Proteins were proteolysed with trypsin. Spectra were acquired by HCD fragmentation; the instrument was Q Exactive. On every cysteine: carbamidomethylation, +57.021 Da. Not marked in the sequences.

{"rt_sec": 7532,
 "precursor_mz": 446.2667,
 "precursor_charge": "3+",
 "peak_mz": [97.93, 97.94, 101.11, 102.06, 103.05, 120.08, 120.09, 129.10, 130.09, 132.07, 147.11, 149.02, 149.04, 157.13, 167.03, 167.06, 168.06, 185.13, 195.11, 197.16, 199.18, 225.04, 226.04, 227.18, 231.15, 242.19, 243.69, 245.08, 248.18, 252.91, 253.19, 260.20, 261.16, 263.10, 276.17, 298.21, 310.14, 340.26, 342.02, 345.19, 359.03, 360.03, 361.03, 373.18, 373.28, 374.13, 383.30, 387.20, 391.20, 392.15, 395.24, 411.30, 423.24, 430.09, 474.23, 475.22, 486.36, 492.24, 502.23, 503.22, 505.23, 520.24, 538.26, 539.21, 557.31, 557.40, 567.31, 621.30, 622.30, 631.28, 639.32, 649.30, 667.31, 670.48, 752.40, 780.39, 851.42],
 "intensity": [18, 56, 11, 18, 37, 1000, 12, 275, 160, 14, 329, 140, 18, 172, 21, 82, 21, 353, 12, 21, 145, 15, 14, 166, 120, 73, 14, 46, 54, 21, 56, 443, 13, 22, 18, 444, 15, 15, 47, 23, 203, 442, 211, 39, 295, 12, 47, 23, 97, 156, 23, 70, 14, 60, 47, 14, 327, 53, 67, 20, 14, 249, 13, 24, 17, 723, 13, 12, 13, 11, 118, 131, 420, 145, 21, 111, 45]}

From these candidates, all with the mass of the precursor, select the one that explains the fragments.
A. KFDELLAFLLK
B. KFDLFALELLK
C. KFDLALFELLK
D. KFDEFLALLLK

D, peptide KFDEFLALLLK. How many b and y ions match? 6 for A, 5 for B, 5 for C and 13 for D.

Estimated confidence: 99%
Ion assignments:
- Imm-F, 120.08
- y5, 557.40
- int(LAL), 298.21
- y2, 260.20
- b5, 667.31
- int(LA), 185.13
- y1, 147.11
- y4, 486.36
- y3, 373.28
- y1-H2O, 129.10
- b4, 520.24
- int(LA-CO), 157.13
- int(LL), 227.18
- y1-NH3, 130.09
- int(FDE), 392.15
- int(LL-CO), 199.18
- y6, 670.48
- b5-H2O, 649.30
- a5, 639.32
- b6, 780.39
- b3, 391.20
- y2-H2O, 242.19
- int(LALL), 411.30
- b4-H2O, 502.23
- a2, 248.18
- a4, 492.24
- int(DE), 245.08
- b7, 851.42
- b3-H2O, 373.18
- int(FDEF), 539.21
- int(FD), 263.10
- a6, 752.40
- Imm-E, 102.06
- b2, 276.17
- int(LLL), 340.26
- int(DEFL), 505.23
- y4++, 243.69
- int(FL), 261.16
- int(FDE-H2O), 374.13
- a1, 101.11